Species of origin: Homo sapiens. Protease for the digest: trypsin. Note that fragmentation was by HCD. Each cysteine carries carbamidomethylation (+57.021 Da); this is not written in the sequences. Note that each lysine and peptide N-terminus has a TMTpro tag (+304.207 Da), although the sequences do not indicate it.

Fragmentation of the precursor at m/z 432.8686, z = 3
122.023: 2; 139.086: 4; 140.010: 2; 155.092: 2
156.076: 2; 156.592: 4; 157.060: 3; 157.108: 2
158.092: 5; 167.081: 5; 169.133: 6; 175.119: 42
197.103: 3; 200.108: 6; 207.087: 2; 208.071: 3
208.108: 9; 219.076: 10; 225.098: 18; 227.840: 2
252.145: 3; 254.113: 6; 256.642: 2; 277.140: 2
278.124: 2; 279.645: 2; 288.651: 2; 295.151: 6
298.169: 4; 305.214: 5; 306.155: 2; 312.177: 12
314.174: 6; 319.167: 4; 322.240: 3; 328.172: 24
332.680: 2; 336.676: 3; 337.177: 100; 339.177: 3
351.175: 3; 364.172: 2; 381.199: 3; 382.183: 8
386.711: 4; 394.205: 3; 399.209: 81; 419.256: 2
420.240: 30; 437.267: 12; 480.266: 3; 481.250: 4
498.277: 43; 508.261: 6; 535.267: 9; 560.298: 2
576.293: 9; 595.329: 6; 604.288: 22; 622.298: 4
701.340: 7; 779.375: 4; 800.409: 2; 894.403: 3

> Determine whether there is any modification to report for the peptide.
Yep: phosphorylation on S3.

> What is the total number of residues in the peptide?
The peptide has 8 residues.

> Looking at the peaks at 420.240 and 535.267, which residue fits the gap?
The distance between the peaks is 115.027, which fits the residue mass of aspartate (D), 115.027.

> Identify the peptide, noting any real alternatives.
DDS[Phospho]PVSHR 99%

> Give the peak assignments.
y1 (175.119), y2 (312.177), y2++ (156.592), y3 (399.209), y3++ (200.108), y4 (498.277), y5 (595.329), y5++ (298.169), b1 (420.240), b2 (535.267), y1-H2O (157.108), y1-NH3 (158.092), y2-NH3 (295.151), y3-H2O (381.199), y3-NH3 (382.183), y4-H2O (480.266), y4-NH3 (481.250), y6-H3PO4++ (332.680), y7-H3PO4 (779.375), b3-H3PO4 (604.288), b4-H3PO4 (701.340), b5-H3PO4 (800.409), internal SH-CO (197.103), internal SH-H2O (207.087), internal SH (225.098), cleaved tag (305.214)

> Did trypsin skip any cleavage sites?
None present.

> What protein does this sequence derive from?
Cyclin-dependent kinase 13 (CDK13, Q14004), residues 323 to 330.